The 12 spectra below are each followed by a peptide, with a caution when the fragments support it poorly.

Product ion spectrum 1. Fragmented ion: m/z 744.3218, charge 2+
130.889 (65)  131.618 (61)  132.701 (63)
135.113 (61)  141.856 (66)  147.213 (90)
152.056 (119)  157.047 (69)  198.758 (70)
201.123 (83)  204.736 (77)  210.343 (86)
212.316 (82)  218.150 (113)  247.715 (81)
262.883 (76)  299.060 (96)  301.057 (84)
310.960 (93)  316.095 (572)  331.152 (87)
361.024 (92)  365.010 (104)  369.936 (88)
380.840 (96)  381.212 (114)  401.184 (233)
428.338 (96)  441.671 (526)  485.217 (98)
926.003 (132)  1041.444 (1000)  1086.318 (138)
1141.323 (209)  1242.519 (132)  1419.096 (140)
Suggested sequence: EM(+15.99)GITEDEWYAK (0.90)
Mods: oxidation on M2
Elemental formula: C65H94N14O24S
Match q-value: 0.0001
Annotation: 201.12 is y2-NH3+, 218.15 is y2+, 316.10 is b3-H2O+, 381.21 is y3+, 1041.44 is y8+

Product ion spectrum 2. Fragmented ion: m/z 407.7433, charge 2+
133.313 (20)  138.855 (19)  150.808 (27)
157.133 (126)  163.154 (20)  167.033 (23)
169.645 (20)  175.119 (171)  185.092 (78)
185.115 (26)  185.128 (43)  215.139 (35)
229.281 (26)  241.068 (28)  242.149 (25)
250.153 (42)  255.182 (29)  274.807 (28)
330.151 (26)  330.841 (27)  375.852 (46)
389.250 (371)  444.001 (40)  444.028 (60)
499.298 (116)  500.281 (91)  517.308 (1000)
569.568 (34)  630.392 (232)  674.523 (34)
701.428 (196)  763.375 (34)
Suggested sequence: (+42.01)-AALQTLR (0.99)
Mods: acetylation on the N-terminus
Elemental formula: C35H63N11O11
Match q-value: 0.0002
Annotation: 157.13 is int. AL-CO, 175.12 is y1+, 185.09 is b2+, 185.13 is int. AL, 215.14 is int. TL, 242.15 is int. LQ, 250.15 is y4-H2O++, 389.25 is y3+, 499.30 is y4-H2O+, 500.28 is y4-NH3+, 517.31 is y4+, 630.39 is y5+, 701.43 is y6+

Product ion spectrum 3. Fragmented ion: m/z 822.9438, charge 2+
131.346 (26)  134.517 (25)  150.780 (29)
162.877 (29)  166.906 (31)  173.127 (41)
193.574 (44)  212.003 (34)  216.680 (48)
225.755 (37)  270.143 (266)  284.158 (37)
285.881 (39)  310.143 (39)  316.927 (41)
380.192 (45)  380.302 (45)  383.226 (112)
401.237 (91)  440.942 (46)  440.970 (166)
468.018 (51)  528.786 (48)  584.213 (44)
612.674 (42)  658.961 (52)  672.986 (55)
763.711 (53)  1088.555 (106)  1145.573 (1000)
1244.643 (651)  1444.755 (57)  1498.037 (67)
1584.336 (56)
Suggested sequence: VTSIVGGQSIEEQGLK (0.90)
Mods: none
Elemental formula: C70H121N19O26
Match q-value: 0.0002
Annotation: 173.13 is a2+, 270.14 is b3-H2O+, 383.23 is b4-H2O+, 401.24 is b4+, 1088.56 is y10+, 1145.57 is y11+, 1244.64 is y12+, 1444.76 is y14+

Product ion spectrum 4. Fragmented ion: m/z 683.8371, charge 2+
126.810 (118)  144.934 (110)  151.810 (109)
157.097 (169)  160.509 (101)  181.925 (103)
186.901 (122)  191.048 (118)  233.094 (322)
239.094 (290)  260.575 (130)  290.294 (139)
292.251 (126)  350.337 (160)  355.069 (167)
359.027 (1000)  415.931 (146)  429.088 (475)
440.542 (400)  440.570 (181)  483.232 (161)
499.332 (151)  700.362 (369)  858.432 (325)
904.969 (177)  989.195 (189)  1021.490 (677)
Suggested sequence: TMIYSAPLEDAR (0.90)
Mods: none
Elemental formula: C59H95N15O20S
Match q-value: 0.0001
Annotation: 233.09 is b2+, 700.36 is y6+, 858.43 is y8+, 1021.49 is y9+

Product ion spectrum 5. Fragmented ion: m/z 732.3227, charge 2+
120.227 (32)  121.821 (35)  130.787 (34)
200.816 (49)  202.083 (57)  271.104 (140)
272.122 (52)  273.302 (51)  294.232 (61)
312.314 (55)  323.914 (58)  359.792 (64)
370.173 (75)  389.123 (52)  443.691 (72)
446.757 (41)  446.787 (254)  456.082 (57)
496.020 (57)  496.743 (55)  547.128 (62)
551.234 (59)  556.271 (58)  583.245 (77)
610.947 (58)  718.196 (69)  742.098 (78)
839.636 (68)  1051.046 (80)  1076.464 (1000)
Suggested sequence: NSSVPGSDFEDGPR (0.60)
Annotation: 202.08 is b2+, 271.10 is b3-H2O+, 370.17 is b4-H2O+, 1076.46 is y10+

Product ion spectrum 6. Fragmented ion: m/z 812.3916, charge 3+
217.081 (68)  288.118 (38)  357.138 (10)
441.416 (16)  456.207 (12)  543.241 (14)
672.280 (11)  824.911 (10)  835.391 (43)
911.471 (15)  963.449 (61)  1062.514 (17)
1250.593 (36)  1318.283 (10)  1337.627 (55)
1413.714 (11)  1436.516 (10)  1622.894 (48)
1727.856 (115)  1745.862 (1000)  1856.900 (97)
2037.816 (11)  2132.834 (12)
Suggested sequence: TDASSVEPPTLSSTVQSEAYHTK (0.90)
Mods: none
Elemental formula: C103H163N27O41
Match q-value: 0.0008
Annotation: 217.08 is b2+, 288.12 is b3+, 357.14 is b4-H2O+, 543.24 is b6-H2O+, 672.28 is b7-H2O+, 824.91 is y15++, 835.39 is y7+, 963.45 is y8+, 1062.51 is y9+, 1250.59 is y11+, 1337.63 is y12+, 1727.86 is y16-H2O+, 1745.86 is y16+, 1856.90 is y17-H2O+

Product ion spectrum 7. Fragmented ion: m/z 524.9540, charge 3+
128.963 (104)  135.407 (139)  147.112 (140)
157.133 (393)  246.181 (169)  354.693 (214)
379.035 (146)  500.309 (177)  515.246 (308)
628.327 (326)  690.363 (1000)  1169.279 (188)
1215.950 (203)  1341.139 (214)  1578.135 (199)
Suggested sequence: ALDSQIAALSEDIVK (0.90)
Mods: none
Elemental formula: C68H117N17O25
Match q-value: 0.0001
Annotation: 147.11 is y1+, 157.13 is a2+, 246.18 is y2+, 515.25 is b5+, 628.33 is b6+, 690.36 is y6+

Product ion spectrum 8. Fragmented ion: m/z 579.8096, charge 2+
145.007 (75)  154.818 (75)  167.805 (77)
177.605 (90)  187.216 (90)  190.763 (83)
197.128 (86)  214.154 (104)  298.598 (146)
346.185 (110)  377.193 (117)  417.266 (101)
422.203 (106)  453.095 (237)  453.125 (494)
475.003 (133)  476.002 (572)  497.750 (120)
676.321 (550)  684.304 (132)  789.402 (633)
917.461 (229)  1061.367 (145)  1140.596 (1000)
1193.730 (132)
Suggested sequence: QIQLDANQTK (0.90)
Mods: none
Elemental formula: C48H83N15O18
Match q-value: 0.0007
Annotation: 214.15 is a2+, 676.32 is y6+, 789.40 is y7+, 917.46 is y8+

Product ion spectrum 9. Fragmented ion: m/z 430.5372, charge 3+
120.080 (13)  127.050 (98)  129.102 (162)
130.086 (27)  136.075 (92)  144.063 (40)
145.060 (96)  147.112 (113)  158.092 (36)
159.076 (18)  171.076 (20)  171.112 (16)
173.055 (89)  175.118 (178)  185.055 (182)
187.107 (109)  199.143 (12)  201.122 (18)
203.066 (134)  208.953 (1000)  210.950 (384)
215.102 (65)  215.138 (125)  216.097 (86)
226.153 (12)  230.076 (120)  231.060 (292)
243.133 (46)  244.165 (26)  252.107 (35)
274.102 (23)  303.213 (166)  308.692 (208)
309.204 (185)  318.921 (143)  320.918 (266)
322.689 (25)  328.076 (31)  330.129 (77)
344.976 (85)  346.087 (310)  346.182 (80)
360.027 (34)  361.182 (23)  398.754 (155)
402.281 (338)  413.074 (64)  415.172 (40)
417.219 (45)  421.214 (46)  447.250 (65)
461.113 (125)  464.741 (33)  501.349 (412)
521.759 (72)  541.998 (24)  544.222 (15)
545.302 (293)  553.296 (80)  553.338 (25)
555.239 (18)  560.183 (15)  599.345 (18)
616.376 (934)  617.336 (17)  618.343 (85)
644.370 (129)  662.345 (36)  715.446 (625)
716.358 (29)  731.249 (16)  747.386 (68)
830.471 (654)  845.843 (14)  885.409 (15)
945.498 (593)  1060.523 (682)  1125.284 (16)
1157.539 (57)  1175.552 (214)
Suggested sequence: GGDDDDVDVVKR (0.99)
Mods: none
Elemental formula: C51H84N16O23
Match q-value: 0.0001
Annotation: 145.06 is int. GD-CO, 158.09 is y1-NH3+, 173.06 is int. GD, 175.12 is y1+, 187.11 is int. DV-CO, 199.14 is int. VV, 203.07 is int. DD-CO, 215.10 is int. DV, 230.08 is b3+, 231.06 is int. DD, 303.21 is y2+, 308.69 is y5++, 330.13 is int. DDV, 346.09 is int. DDD, 402.28 is y3+, 461.11 is int. DDDD, 464.74 is y8-NH3++, 501.35 is y4+, 521.76 is y9-H2O++, 599.35 is y5-NH3+, 616.38 is y5+, 715.45 is y6+, 830.47 is y7+, 945.50 is y8+, 1060.52 is y9+, 1157.54 is y10-H2O+, 1175.55 is y10+

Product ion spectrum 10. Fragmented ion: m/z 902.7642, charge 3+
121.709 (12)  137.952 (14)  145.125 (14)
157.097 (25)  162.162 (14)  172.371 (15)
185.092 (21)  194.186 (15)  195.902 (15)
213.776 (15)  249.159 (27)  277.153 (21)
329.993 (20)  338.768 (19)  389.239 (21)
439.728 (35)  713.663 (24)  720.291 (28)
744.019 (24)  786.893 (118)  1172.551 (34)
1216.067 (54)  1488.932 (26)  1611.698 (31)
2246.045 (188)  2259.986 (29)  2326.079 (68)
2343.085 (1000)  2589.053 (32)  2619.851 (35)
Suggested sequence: IYSPPESSASDPSELHQETYVLEK (0.90)
Mods: none
Elemental formula: C119H180N28O44
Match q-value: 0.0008
Annotation: 157.10 is int. SP-CO, 185.09 is int. SP, 249.16 is a2+, 277.15 is b2+, 389.24 is y3+, 786.89 is y13++, 1216.07 is b22++, 2246.05 is y20+, 2326.08 is y21-NH3+, 2343.09 is y21+

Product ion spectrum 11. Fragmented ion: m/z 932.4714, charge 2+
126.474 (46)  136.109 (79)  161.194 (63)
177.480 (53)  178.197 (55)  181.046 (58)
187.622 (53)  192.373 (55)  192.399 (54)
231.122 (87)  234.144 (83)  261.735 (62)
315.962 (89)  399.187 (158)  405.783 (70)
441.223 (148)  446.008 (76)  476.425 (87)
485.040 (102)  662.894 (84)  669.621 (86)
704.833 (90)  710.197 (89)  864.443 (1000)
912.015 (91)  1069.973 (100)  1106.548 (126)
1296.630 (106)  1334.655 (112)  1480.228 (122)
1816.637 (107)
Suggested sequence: ELSSIVENQPGTDFISK (0.90)
Mods: none
Elemental formula: C81H130N20O30
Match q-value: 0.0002
Annotation: 234.14 is y2+, 399.19 is b4-H2O+, 864.44 is y8+, 1106.55 is y10+, 1334.66 is y12+

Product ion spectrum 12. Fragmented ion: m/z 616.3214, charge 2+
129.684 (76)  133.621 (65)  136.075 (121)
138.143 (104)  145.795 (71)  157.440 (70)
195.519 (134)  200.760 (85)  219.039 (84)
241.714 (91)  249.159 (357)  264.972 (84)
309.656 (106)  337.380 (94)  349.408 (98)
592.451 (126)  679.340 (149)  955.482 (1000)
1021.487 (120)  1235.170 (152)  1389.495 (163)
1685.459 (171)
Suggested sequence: YIYLEDFLR (0.90)
Mods: none
Elemental formula: C60H86N12O16
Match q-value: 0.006
Annotation: 136.08 is Y immonium, 249.16 is a2+, 679.34 is y5+, 955.48 is y7+

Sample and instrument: The specimen is from Arabidopsis thaliana. Digested with trypsin. The experiment used Q Exactive as its mass spectrometer. These are deconvoluted peaks, so an ion of higher charge, the precursor included, can appear at its 1+ m/z.